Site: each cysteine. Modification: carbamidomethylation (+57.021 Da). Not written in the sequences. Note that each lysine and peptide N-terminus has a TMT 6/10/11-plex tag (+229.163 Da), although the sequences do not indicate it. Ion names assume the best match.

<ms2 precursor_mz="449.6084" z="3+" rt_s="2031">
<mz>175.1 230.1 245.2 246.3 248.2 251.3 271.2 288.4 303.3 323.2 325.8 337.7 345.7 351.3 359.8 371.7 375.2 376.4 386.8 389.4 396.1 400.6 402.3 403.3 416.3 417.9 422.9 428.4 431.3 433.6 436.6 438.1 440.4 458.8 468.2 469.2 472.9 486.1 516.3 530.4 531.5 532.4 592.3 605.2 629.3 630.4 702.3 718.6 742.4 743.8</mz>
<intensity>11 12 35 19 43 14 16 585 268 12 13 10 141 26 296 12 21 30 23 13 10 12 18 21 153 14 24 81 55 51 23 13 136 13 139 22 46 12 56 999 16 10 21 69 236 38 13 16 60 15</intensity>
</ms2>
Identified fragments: {"y3": 403.3, "y4": 516.3, "y5": 629.3, "y6": 742.4, "y7^2": 440.4, "b2": 468.2, "b3": 605.2, "b3^2": 303.3, "b4^2": 359.8, "b5^2": 416.3, "b6^2": 472.9, "b7^2": 530.4, "y7-18^2": 431.3, "b2 isotope": 469.2, "y5 isotope": 630.4}
Peptide call: THHILIDLR
P(correct): 0.99
Lower-ranked matches: nothing close
Chemical formula: C58[13C]4H104N17[15N]O15; Precursor error: +0.0 ppm; From protein: Tumor-associated calcium signal transducer 2 (TACSTD2, P09758); Organism: Homo sapiens; Residues the ladder does not order: T1-H2, L8-R9

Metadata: The sample was prepared from Homo sapiens. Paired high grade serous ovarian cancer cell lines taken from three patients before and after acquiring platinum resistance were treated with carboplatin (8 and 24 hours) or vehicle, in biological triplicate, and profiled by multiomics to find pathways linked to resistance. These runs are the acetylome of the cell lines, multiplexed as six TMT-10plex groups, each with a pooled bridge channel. Recorded for this sample: material: cells; health: high grade serous ovarian cancer; extract: acetyl-lysine peptide enrichment (acetylome); multiplexed conditions: cell line pairs (platinum-sensitive and resistant), carboplatin 8 h, 24 h or vehicle, plus bridge channel. Proteolytic enzyme: trypsin. The instrument in this experiment was Orbitrap Fusion; ions were fragmented by CID. Expect fragment mass errors of up to 0.5 m/z.